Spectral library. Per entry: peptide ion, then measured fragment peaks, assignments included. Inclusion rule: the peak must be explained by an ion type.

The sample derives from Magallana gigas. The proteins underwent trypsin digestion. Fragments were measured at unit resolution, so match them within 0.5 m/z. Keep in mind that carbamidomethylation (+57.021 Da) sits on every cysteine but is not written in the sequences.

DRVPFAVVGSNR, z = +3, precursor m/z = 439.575
<peaks>
{786.4, 9} (b7+ isotope)
{785.4, 31} (b7+)
{686.4, 12} (b6+)
{533.3, 6} (y5+ isotope)
{532.3, 30} (y5+)
{471.3, 20} (b9++)
{434.3, 10} (y4+ isotope)
{433.3, 100} (y4+)
{393.4, 86} (b7++)
{371.3, 5} (b3+)
{316.3, 10} (y6++)
{266.8, 14} (y5++)
</peaks>
Match confidence: confident, 99%

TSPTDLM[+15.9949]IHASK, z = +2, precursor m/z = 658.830
<peaks>
{1128.6, 3} (y10+)
{815.6, 3} (y7+)
{650.0, 38} (p-H2O++)
{565.0, 100} (y10++)
{555.7, 8} (y10-H2O++ or y5+)
{442.4, 3} (y4+)
</peaks>
Match confidence: confident, 98%

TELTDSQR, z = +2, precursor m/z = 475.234
<peaks>
{775.4, 2} (b7+)
{720.3, 18} (y6+ isotope)
{719.3, 80} (y6+)
{607.2, 7} (y5+ isotope)
{606.3, 34} (y5+)
{560.3, 3} (b5+)
{542.1, 3} (b5-H2O+)
{506.2, 3} (y4+ isotope)
{505.2, 10} (y4+)
{466.4, 100} (p-H2O++)
{445.2, 5} (b4+)
{427.2, 4} (b4-H2O+)
{424.7, 2} (y7++)
{390.3, 5} (y3+)
{344.2, 12} (b3+)
{286.2, 2} (y2-NH3+)
{231.1, 39} (b2+)
{203.1, 11} (a2+)
{175.1, 6} (y1+)
</peaks>
Match confidence: confident, 99%

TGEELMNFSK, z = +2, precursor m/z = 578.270
<peaks>
{869.4, 16} (y7+ isotope)
{868.4, 37} (y7+)
{740.4, 16} (y6+ isotope)
{739.4, 46} (y6+)
{661.3, 12} (b6+)
{643.3, 8} (b6-H2O+)
{627.3, 13} (y5+ isotope)
{626.3, 69} (y5+)
{569.0, 100} (p-H2O++)
{530.1, 25} (b5+)
{512.3, 12} (b5-H2O+)
{495.2, 39} (y4+)
{417.2, 20} (b4+)
{399.2, 10} (b4-H2O+)
{381.3, 15} (y3+)
{288.2, 12} (b3+)
{234.1, 8} (y2+)
</peaks>
Match confidence: confident, 99%

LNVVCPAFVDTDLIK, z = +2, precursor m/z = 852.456
<peaks>
{1378.7, 17} (y12+ isotope)
{1377.7, 25} (y12+)
{1279.6, 47} (y11+ isotope)
{1278.6, 83} (y11+)
{1119.6, 61} (y10+ isotope)
{1118.6, 100} (y10+)
{1000.6, 8} (b9+)
{983.5, 8} (b9-NH3+)
{982.5, 8} (b9-H2O+)
{950.5, 14} (y8+)
{901.5, 10} (b8+)
{843.3, 70} (p-H2O++)
{803.4, 14} (y7+)
{704.4, 15} (y6+)
{639.8, 15} (y11++)
{586.3, 21} (b5+)
{569.3, 12} (b5-NH3+)
{558.3, 7} (a5+)
{426.3, 15} (b4+)
{327.3, 17} (b3+)
</peaks>
Match confidence: confident, 99%